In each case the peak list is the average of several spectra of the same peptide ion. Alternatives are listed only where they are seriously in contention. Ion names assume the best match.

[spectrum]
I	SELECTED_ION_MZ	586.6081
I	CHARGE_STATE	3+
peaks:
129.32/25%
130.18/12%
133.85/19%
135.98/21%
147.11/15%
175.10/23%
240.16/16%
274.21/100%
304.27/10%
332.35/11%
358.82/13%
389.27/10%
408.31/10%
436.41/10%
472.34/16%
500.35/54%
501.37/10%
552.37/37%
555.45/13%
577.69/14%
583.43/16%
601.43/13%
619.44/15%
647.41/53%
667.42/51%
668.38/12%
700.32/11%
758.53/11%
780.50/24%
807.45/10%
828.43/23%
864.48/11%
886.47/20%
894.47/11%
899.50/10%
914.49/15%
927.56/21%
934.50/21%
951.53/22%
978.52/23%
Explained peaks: 175.10: y_1 | 274.21: y_2 | 389.27: y_3 | 552.37: y_4 | 667.42: y_5 | 780.50: y_6 | 894.47: y_7 | 951.53: y_8 | 304.27: b_2 | 500.35: b_4 | 647.41: b_5 | 807.45: b_6 | 864.48: b_7 | 978.52: b_8 | 934.50: y_8-NH3 | 472.34: a_4 | 619.44: a_5 | 501.37: b_4 iso1 | 668.38: y_5 iso1
Best match: M[Oxidation]RPVFC[Carbamidomethyl]GNLDYDVR
Probability correct: 99%
Lower-ranked matches: none close
Modified residues: oxidation on M1 and carbamidomethylation on C6; Calculated mass: 1756.8025 Da; Bonds covered: 11 of 13

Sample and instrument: The biological source of the sample is Zea mays. Precursors were fragmented using HCD. The fragment scans are low resolution (about ±0.5 m/z).